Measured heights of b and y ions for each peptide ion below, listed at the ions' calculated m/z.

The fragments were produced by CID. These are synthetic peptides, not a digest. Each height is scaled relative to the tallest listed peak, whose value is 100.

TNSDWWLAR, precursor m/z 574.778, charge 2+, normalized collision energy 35
175.119 Th / 10 y1, 216.098 Th / 38 b2
246.156 Th / 30 y2, 303.130 Th / 7 b3
359.240 Th / 46 y3, 418.157 Th / 14 b4
467.233 Th / 4 y7^2+, 524.254 Th / 11 y8^2+
545.319 Th / 76 y4, 604.236 Th / 17 b5
731.399 Th / 49 y5, 790.315 Th / 11 b6
846.426 Th / 27 y6, 903.400 Th / 11 b7
933.458 Th / 100 y7, 974.437 Th / 8 b8
1047.501 Th / 1 y8

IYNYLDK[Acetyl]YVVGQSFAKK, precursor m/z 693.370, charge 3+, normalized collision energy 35
277.155 Th / 4 b2, 391.198 Th / 2 b3
554.261 Th / 1 b4, 648.869 Th / 2 y11^2+
706.383 Th / 2 y12^2+, 762.925 Th / 13 y13^2+
844.456 Th / 17 y14^2+, 901.478 Th / 100 y15^2+
983.009 Th / 17 y16^2+

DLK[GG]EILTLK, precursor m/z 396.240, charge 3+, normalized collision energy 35
147.113 Th / 4 y1, 229.118 Th / 31 b2
236.132 Th / 18 b3^2+, 237.668 Th / 13 y4^2+
260.197 Th / 7 y2, 294.210 Th / 14 y5^2+
300.653 Th / 21 b4^2+, 357.195 Th / 34 b5^2+
358.731 Th / 7 y6^2+, 361.245 Th / 49 y3
413.737 Th / 11 b6^2+, 464.261 Th / 3 b7^2+
471.256 Th / 17 b3, 474.329 Th / 100 y4
479.800 Th / 83 y7^2+, 520.803 Th / 2 b8^2+
536.342 Th / 9 y8^2+, 587.413 Th / 21 y5
600.299 Th / 21 b4, 713.383 Th / 11 b5
716.455 Th / 12 y6